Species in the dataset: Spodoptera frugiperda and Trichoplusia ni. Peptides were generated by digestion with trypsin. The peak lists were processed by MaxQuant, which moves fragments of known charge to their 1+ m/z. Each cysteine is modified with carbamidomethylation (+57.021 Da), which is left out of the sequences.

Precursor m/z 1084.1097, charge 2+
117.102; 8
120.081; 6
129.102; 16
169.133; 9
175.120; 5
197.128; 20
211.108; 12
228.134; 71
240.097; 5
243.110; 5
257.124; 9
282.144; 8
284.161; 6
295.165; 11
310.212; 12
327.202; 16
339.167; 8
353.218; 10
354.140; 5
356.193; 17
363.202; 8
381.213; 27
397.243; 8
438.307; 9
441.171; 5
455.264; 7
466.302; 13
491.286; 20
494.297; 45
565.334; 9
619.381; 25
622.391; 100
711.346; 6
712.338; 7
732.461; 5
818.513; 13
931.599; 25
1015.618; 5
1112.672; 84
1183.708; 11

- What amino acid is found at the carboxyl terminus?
  Tyrosine (Y)

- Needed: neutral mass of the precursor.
  Result 2166.205 Da; calc: (m/z − 1.00728) × 2.

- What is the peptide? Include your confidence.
  VQVQQNSSLAPPSVIKPVLY
P(correct): 99%

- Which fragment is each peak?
  b2-NH3 (211.108) | b2 (228.134) | internal-PPS (282.144) | internal-PSV (284.161) | y2 (295.165) | internal-PVL (310.212) | b3 (327.202) | internal-QVQ (356.193) | internal-PPSV (381.213) | internal-PSVI (397.243) | internal-VIKP (438.307) | b4 (455.264) | y4 (491.286) | internal-PPSVI (494.297) | y5 (619.381) | internal-PPSVIK (622.391) | y6 (732.461) | y9 (1015.618) | y10 (1112.672) | y11 (1183.708)

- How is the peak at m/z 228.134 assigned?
  Identity of m/z 228.134: b2 - the first 2 residues (VQ), charge 1+.

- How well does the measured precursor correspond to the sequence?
  The computed m/z is 1084.1097; the error is therefore 0.0 ppm.

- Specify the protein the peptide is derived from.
  LOW QUALITY PROTEIN: U4/U6 small nuclear ribonucleoprotein Prp3 (LOC118278569, A0A9R0E647, Spodoptera frugiperda), residues 183 to 202 (shared; other genes: 2).